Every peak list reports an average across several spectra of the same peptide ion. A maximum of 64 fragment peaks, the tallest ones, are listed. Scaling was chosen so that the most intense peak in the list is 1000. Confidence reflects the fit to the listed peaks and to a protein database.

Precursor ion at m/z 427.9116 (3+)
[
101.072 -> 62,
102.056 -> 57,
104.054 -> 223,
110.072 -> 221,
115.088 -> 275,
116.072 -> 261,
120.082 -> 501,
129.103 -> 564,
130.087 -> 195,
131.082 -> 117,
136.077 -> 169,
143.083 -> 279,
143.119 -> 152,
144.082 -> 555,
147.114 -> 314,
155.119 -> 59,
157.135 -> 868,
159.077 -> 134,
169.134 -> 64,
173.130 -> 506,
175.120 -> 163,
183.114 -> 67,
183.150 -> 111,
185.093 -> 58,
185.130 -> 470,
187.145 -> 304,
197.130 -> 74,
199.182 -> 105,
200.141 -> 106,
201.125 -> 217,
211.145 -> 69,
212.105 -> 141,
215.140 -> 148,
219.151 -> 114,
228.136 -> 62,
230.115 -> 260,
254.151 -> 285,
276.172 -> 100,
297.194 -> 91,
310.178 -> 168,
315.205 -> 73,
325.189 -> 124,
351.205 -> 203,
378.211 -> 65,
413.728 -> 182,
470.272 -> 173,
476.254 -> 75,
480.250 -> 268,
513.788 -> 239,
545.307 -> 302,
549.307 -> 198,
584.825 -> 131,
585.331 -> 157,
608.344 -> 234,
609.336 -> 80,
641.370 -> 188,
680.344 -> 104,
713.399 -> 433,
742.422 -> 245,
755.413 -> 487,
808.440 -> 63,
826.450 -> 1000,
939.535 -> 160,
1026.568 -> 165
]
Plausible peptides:
1) LAASIAFKEGFK - 0.99
Modifications: none
Formula: C61H96N14O16
Monoisotopic mass: 1280.7129 Da
Bonds covered: 10 of 11
Protein: Elongation factor G (fusA, P0A6M8)
Protein positions: 595-606
Taxon: Escherichia coli
Ion assignments:
[
101.072 -> 62 = ?,
102.056 -> 57 = imm. E,
104.054 -> 223 = ?,
110.072 -> 221 = ?,
115.088 -> 275 = internal AA-CO,
116.072 -> 261 = ?,
120.082 -> 501 = imm. F,
129.103 -> 564 = y1-H2O,
130.087 -> 195 = y1-NH3,
131.082 -> 117 = internal AS-CO,
136.077 -> 169 = ?,
143.083 -> 279 = internal AA,
143.119 -> 152 = ?,
144.082 -> 555 = ?,
147.114 -> 314 = y1,
155.119 -> 59 = ?,
157.135 -> 868 = a2,
159.077 -> 134 = internal AS,
169.134 -> 64 = ?,
173.130 -> 506 = internal SI-CO,
175.120 -> 163 = ?,
183.114 -> 67 = internal SI-H2O,
183.150 -> 111 = ?,
185.093 -> 58 = ?,
185.130 -> 470 = b2,
187.145 -> 304 = ?,
197.130 -> 74 = ?,
199.182 -> 105 = ?,
200.141 -> 106 = ?,
201.125 -> 217 = internal SI,
211.145 -> 69 = ?,
212.105 -> 141 = internal AAS-H2O,
215.140 -> 148 = ?,
219.151 -> 114 = ?,
228.136 -> 62 = ?,
230.115 -> 260 = internal AAS,
254.151 -> 285 = ?,
276.172 -> 100 = y2-H2O,
297.194 -> 91 = ?,
310.178 -> 168 = ?,
315.205 -> 73 = ?,
325.189 -> 124 = b4-H2O,
351.205 -> 203 = y3,
378.211 -> 65 = y6^2+,
413.728 -> 182 = y7^2+,
470.272 -> 173 = y8^2+,
476.254 -> 75 = internal AFKE,
480.250 -> 268 = y4,
513.788 -> 239 = y9^2+,
545.307 -> 302 = ?,
549.307 -> 198 = y10^2+,
584.825 -> 131 = y11^2+,
585.331 -> 157 = y11^2+ iso1,
608.344 -> 234 = y5,
609.336 -> 80 = ?,
641.370 -> 188 = prec^2+,
680.344 -> 104 = ?,
713.399 -> 433 = ?,
742.422 -> 245 = ?,
755.413 -> 487 = y6,
808.440 -> 63 = y7-H2O,
826.450 -> 1000 = y7,
939.535 -> 160 = y8,
1026.568 -> 165 = y9
]

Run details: The sample was taken from Escherichia coli. Fragmentation by HCD.